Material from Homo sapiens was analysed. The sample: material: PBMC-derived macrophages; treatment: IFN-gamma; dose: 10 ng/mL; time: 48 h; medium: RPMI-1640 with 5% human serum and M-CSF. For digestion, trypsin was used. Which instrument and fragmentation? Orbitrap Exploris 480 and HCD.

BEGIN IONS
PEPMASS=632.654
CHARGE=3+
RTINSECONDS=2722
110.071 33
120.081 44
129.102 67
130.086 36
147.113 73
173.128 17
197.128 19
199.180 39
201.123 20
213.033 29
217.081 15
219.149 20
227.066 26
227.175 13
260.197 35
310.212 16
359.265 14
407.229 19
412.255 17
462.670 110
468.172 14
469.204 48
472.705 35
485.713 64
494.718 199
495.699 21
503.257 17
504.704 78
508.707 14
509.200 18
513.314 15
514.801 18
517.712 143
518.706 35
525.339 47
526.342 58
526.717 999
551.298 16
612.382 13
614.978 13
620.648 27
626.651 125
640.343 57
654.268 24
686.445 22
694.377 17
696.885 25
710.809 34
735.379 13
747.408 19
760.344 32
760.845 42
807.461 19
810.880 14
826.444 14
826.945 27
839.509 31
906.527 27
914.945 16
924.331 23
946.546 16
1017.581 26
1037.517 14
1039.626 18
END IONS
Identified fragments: 147.113 y1 | 260.197 y2 | 359.265 y3 | 686.445 y6 | 412.255 y7++ | 640.343 y11++ | 696.885 y12++ | 747.408 y13++ | 826.444 y15++ | 551.298 y15+++ | 129.102 y1-H2O | 130.086 y1-NH3 | 227.066 b2-H2O | 654.268 b12-H2O++ | 710.809 b13-H2O++ | 760.344 b14-H2O++ | 217.081 a2 | 626.651 prec-H2O+++ | 110.071 imm H | 120.081 imm F | 760.845 b14-H2O++ M+1 | 826.945 y15++ M+1
Plausible peptides:
#1 EDGTTLHDGFHDLVVLK [99%]
Elemental formula: C84H130N22O28
Theoretical neutral mass: 1894.9425 Da
Backbone bonds with an ion: 9 of 16
Protein: Dedicator of cytokinesis protein 2 (DOCK2, Q92608)
Location: 537-553
Observed mass: 1894.940 Da